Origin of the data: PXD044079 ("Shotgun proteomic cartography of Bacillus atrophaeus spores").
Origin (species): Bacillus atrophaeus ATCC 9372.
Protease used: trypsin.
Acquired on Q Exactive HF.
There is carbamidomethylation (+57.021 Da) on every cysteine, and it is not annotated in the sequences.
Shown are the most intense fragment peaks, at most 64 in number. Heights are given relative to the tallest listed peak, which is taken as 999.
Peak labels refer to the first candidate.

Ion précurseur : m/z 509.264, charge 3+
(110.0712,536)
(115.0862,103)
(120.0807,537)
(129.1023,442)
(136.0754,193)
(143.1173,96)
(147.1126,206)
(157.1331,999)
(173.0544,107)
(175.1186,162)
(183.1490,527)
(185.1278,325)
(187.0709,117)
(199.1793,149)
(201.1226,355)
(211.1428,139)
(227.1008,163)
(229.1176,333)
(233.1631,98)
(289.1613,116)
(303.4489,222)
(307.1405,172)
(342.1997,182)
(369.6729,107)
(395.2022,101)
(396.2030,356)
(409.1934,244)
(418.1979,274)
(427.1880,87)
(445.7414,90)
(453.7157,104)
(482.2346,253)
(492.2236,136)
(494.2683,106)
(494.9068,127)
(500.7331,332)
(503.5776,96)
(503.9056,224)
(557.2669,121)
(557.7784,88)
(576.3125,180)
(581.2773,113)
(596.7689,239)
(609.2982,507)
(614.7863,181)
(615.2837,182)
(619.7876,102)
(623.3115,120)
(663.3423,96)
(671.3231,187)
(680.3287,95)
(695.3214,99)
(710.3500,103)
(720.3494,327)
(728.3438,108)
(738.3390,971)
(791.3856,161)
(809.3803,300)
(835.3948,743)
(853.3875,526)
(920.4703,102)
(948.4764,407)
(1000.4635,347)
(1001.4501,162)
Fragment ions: [(147.1126, "y1 +K"), (307.1405, "y2 +C"), (695.3214, "y5 +MKE"), (853.3875, "y7 +GT"), (1000.4635, "y8 +F"), (500.7331, "y8²⁺"), (557.2669, "y9²⁺ +L"), (614.7863, "y10²⁺ +D"), (671.3231, "y11²⁺ +L"), (185.1278, "b2 +AL"), (129.1023, "y1-H2O"), (835.3948, "y7-H2O"), (418.1979, "y7-H2O²⁺"), (492.2236, "y8-NH3²⁺"), (157.1331, "a2"), (342.1997, "internal LLD"), (120.0807, "F immonium"), (615.2837, "y10²⁺ isotope")]
Candidates, best first:
1) ALLDLFGTMKECK	99%
Formula: C67H112N16O20S2 | Theoretical neutral mass: 1524.7680 Da | Bond coverage: 8 of 12 | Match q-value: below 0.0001 | From protein: Rqc2 homolog RqcH (rqcH, A0ABN3Z9R2) | Neutral mass: 1524.770 Da | Order not fixed by the main ion series: A1-L2, G7-T8, M9-E11